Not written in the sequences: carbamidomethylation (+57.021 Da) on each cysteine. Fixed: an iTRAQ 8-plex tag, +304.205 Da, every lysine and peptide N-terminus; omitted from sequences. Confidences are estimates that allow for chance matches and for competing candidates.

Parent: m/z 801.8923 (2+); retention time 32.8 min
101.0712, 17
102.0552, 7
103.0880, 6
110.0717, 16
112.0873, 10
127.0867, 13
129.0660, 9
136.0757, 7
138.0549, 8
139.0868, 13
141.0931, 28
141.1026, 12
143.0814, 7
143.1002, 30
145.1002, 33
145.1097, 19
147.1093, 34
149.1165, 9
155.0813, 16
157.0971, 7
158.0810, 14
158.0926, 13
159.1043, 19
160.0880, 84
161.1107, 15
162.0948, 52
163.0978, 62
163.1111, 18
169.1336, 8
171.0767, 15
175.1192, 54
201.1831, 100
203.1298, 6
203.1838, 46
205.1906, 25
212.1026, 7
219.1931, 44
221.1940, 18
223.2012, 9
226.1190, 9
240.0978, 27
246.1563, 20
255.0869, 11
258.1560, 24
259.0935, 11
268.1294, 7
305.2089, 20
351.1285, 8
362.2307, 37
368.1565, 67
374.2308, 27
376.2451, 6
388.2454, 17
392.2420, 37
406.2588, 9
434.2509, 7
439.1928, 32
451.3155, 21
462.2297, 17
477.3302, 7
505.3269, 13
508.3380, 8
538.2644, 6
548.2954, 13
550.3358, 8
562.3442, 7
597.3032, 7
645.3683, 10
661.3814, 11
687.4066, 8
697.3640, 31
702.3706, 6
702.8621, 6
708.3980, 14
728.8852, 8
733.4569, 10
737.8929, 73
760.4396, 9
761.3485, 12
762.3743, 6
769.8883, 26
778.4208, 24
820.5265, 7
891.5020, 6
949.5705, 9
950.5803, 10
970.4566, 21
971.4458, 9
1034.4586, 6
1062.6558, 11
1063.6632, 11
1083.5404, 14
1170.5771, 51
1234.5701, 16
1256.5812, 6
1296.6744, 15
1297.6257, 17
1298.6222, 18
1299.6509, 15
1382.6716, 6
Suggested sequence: SLGTDLM(ox)NEM(ox)R, 0.90
Theoretical neutral mass: 1601.7696 Da
Error: +0.3 ppm
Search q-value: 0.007
Species: Homo sapiens
Fragment ions:
175.1192  y1
392.2420  b1
769.8883  parent-CH4SO++
778.4208  b5
258.1560  y2-CH4SO
305.2089  tag ion
158.0926  y1-NH3
505.3269  b2
112.0873  Imm-R-NH3
102.0552  Imm-E
477.3302  a2
562.3442  b3
891.5020  b6

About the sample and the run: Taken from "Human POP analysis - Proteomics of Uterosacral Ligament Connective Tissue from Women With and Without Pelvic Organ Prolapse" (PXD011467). Organism(s): Homo sapiens. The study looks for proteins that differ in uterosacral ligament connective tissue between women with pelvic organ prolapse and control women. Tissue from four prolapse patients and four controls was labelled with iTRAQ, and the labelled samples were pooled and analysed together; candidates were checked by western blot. Sample conditions: material: uterosacral ligament connective tissue. The protein sample was treated with trypsin for digestion. The data come from Q Exactive.